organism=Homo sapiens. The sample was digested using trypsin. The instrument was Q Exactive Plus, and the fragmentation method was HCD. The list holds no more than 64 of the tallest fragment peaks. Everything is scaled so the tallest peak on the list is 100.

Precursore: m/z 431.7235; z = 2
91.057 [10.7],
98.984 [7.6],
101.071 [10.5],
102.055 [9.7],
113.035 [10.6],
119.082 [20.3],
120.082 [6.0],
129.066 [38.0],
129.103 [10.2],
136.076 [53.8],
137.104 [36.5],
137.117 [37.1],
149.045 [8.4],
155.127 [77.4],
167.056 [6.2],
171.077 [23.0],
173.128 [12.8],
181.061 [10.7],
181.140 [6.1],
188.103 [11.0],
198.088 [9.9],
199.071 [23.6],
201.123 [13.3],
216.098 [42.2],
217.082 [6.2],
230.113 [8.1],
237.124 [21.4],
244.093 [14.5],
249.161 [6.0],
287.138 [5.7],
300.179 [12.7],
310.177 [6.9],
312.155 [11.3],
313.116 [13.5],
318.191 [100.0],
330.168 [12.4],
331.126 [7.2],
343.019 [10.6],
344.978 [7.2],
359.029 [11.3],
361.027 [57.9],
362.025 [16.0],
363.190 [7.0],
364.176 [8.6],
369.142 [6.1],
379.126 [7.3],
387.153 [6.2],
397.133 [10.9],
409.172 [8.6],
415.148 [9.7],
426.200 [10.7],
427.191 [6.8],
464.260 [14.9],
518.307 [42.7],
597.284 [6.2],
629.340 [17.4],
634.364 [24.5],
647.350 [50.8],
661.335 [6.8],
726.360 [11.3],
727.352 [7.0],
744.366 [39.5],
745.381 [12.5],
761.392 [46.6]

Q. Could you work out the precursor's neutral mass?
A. The m/z less the proton mass (1.00728), all multiplied by 2, is 861.432 Da.

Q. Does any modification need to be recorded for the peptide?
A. Yes. Present: a heavy SILAC label on K7.

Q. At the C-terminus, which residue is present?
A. Lysine, written K.

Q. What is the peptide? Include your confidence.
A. TNESLYK[+8.0142] (prob. 99%)

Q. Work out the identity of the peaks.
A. immonium E = 102.06; immonium Y = 136.08; y1-H2O = 137.12; y1 = 155.13; internal-SL-CO = 173.13; a2 = 188.10; b2-H2O = 198.09; b2-NH3 = 199.07; internal-SL = 201.12; b2 = 216.10; internal-ES = 217.08; internal-NE = 244.09; y2-H2O = 300.18; internal-ESL-H2O = 312.16; internal-NES-H2O = 313.12; y2 = 318.19; internal-ESL = 330.17; internal-NES = 331.13; b4-NH3 = 415.15; y4 = 518.31; y5-H2O = 629.34; y5 = 647.35; y6-NH3 = 744.37; y6 = 761.39

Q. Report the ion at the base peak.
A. The peak at m/z 318.191 is the ion y2, which here means the last 2 residues (YK), charge 1+.

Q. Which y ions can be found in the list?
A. y1, y2, y4, y5 and y6.